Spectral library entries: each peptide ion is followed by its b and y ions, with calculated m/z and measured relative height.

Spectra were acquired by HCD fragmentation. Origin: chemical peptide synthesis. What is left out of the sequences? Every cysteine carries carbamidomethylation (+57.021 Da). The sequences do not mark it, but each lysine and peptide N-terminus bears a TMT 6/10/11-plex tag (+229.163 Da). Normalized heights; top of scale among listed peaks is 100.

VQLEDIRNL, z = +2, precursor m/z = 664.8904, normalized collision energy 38
246.145;4 <y2>,
329.239;22 <b1>,
402.246;30 <y3>,
457.297;17 <b2>,
515.330;100 <y4>,
542.322;10 <b7²⁺>,
570.381;8 <b3>,
599.343;3 <b8²⁺>,
630.357;4 <y5>,
699.424;9 <b4>,
759.400;2 <y6>,
814.451;65 <b5>,
872.484;3 <y7>,
927.535;3 <b6>,
1000.542;6 <y8>

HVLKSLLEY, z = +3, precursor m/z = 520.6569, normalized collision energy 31
182.081;27 <y1>,
311.124;3 <y2>,
367.229;14 <b1>,
424.208;2 <y3>,
466.298;11 <b2>,
468.823;20 <b4²⁺>,
512.339;40 <b5²⁺>,
568.881;100 <b6²⁺>,
579.382;2 <b3>,
625.423;76 <b7²⁺>,
689.945;63 <b8²⁺>,
981.582;3 <y6>

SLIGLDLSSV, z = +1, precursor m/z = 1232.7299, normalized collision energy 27
317.202;9 <b1>,
430.286;27 <b2>,
543.370;62 <b3>,
600.392;21 <b4>,
690.367;1 <y7>,
713.476;40 <b5>,
803.451;5 <y8>,
828.503;100 <b6>,
916.535;4 <y9>,
941.587;54 <b7>,
1028.619;43 <b8>,
1115.651;21 <b9>

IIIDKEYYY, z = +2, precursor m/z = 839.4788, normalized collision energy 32
343.254;78 <b1>,
345.145;6 <y2>,
456.338;48 <b2>,
521.357;15 <b5²⁺>,
569.422;24 <b3>,
585.879;80 <b6²⁺>,
667.410;100 <b7²⁺>,
684.449;82 <b4>,
748.942;90 <b8²⁺>,
994.508;77 <y5>,
1109.535;41 <y6>,
1170.750;5 <b6>,
1222.619;48 <y7>,
1335.703;84 <y8>

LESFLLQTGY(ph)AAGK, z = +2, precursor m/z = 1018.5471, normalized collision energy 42
343.254;62 <b1>,
376.276;47 <y1>,
433.297;69 <y2>,
472.297;90 <b2>,
504.334;41 <y3>,
559.329;91 <b3>,
575.371;32 <y4>,
706.397;100 <b4>,
818.401;2 <y5>,
819.481;79 <b5>,
875.423;14 <y6>,
932.565;31 <b6>,
976.470;14 <y7>,
1060.624;13 <b7>,
1161.672;4 <b8>,
1217.613;4 <y9>

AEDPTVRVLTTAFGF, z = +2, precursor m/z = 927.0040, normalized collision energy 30
301.207;9 <b1>,
430.250;9 <b2>,
545.277;100 <b3>,
742.420;14 <b12²⁺>,
815.954;23 <b13²⁺>,
844.464;23 <b14²⁺>,
1308.731;64 <y12>

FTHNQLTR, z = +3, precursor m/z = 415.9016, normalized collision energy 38
175.119;48 <y1>,
276.167;38 <y2>,
308.176;25 <b3²⁺>,
365.198;30 <b4²⁺>,
377.239;65 <b1>,
384.709;7 <y6²⁺>,
389.251;33 <y3>,
429.227;12 <b5²⁺>,
478.286;100 <b2>,
517.309;28 <y4>,
615.345;18 <b3>,
631.352;43 <y5>,
729.388;3 <b4>,
768.411;3 <y6>,
869.459;2 <y7>

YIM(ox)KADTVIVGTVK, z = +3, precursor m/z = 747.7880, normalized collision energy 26
376.276;25 <y1>,
393.234;6 <b1>,
475.344;11 <y2>,
505.809;2 <b4²⁺>,
506.318;6 <b2>,
541.328;6 <b5²⁺>,
576.392;16 <y3>,
598.841;100 <b6²⁺>,
633.413;66 <y4>,
649.365;19 <b7²⁺>,
698.899;62 <b8²⁺>,
732.482;48 <y5>,
755.441;87 <b9²⁺>,
795.006;3 <y11²⁺>,
804.975;62 <b10²⁺>,
833.486;15 <b11²⁺>,
845.566;19 <y6>,
868.523;3 <y12²⁺>,
884.010;6 <b12²⁺>,
925.065;4 <y13²⁺>,
933.544;6 <b13²⁺>,
944.634;5 <y7>,
1010.611;4 <b4>,
1045.682;23 <y8>